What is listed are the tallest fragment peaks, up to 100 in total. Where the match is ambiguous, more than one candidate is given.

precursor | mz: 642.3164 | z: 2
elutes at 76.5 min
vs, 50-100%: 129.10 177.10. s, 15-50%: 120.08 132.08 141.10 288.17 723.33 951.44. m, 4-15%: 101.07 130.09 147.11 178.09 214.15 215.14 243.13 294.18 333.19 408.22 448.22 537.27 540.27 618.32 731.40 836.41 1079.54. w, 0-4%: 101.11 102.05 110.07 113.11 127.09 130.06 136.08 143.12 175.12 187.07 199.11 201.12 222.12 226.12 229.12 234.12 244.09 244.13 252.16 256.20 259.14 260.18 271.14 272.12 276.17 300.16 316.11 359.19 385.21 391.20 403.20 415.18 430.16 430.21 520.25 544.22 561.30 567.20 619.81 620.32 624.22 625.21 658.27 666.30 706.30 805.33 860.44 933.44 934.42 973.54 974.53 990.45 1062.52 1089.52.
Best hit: (+57.02)-FKDLGEENFK - high, 85%
PTMs: carbamidomethylation on the N-terminus
Chemical formula: C58H86N14O19
Calculated monoisotopic mass: 1282.6194 Da
Bonds covered: 9 of 9
Source protein: Albumin (ALB, P02768)
Organism: Homo sapiens
Fragment ions:
147.11  y1+
294.18  y2+
408.22  y3+
537.27  y4+
666.30  y5+
723.33  y6+
836.41  y7+
951.44  y8+
1079.54  y9+
540.27  y9++
333.19  b2+
448.22  b3+
561.30  b4+
618.32  b5+
990.45  b8+
129.10  y1-H2O+
130.09  y1-NH3+
276.17  y2-H2O+
391.20  y3-NH3+
706.30  y6-NH3+
933.44  y8-H2O+
934.42  y8-NH3+
1062.52  y9-NH3+
430.21  b3-H2O+
177.10  a1+
187.07  GE internal
201.12  DL-CO internal
229.12  DL internal
244.09  EN internal
244.13  KD internal
300.16  LGE internal
316.11  GEE internal
415.18  DLGE internal
430.16  GEEN internal
101.11  immonium K
102.05  immonium E
120.08  immonium F

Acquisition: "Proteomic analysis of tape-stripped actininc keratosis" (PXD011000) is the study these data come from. Organism: Homo sapiens. Experimental condition: material: skin stratum corneum (tape strip); clinical group: normal skin. Proteins were digested with trypsin. Acquisition: HCD on Q Exactive.